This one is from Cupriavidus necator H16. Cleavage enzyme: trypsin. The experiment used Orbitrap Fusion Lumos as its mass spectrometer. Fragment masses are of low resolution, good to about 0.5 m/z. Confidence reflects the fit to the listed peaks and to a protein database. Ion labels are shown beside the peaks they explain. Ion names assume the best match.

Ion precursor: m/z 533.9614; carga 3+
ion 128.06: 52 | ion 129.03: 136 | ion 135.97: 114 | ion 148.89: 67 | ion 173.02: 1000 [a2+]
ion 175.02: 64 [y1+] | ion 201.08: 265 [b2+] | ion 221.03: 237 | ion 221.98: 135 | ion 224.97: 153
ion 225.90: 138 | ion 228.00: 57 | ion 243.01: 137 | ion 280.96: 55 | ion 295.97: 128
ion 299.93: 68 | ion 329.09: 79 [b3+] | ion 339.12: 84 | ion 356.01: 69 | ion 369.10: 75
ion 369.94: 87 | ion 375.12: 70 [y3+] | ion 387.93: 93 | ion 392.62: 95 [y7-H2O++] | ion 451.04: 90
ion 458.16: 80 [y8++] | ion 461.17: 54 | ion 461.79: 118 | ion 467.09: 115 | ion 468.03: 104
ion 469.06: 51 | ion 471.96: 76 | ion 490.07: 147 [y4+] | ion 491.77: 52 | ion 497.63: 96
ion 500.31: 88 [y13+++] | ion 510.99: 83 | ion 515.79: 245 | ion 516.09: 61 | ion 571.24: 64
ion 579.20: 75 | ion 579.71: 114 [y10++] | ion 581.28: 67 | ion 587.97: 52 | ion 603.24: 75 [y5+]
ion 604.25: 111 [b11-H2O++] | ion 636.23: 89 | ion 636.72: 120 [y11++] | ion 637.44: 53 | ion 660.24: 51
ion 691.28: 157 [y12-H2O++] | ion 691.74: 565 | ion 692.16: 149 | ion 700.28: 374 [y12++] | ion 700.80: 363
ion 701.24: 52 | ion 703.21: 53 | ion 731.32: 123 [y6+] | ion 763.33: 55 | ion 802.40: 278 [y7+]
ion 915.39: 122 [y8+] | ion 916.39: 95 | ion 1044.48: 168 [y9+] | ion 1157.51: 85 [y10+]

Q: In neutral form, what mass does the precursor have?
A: 1598.862 Da, found by subtracting 1.00728 from the m/z and multiplying the difference by 3.

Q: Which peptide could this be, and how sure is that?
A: TVQNLEIAKIDAER
Conf.: 0.99

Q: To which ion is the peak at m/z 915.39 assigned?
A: m/z 915.39, ion y8+, the last 8 residues (IAKIDAER), charge 1+.

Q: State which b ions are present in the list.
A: b2 and b3.

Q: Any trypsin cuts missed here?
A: 1 found, after K9.